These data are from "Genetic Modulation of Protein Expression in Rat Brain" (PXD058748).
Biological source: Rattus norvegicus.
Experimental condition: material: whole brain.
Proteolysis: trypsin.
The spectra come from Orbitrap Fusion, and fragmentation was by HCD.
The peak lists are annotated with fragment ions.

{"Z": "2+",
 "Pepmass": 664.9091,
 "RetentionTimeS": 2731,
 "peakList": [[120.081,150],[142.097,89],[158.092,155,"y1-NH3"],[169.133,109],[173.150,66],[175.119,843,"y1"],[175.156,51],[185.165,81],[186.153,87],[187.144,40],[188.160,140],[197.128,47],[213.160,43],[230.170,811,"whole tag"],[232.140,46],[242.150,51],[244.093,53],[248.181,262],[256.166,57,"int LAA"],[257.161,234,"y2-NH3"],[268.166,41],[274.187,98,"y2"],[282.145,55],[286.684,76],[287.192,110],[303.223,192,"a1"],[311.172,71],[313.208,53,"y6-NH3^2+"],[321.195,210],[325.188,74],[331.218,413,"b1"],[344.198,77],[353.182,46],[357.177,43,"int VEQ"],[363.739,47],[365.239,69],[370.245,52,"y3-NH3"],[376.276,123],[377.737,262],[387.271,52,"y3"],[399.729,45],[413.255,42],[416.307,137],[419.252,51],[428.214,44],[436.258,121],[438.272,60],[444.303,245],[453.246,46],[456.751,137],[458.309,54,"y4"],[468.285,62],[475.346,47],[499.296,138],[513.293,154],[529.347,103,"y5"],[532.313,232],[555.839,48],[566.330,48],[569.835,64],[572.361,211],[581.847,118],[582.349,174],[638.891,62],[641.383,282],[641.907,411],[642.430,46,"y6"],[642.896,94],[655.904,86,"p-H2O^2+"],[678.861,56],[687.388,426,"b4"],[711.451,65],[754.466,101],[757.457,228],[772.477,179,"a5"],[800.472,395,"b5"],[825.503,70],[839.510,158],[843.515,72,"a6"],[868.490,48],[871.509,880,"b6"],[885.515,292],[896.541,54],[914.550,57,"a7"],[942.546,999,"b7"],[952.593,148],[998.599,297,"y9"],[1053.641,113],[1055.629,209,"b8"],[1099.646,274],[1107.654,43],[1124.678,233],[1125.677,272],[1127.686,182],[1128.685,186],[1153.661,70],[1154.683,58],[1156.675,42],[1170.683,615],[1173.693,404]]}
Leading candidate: (+229.16)-TVEQLAALVR
Match confidence: 0.55
Not ruled out: (+229.16)-VTEQLAALVR, probability 0.20; another sequence or form, probability 0.25
The order of two neighbouring residues is in doubt.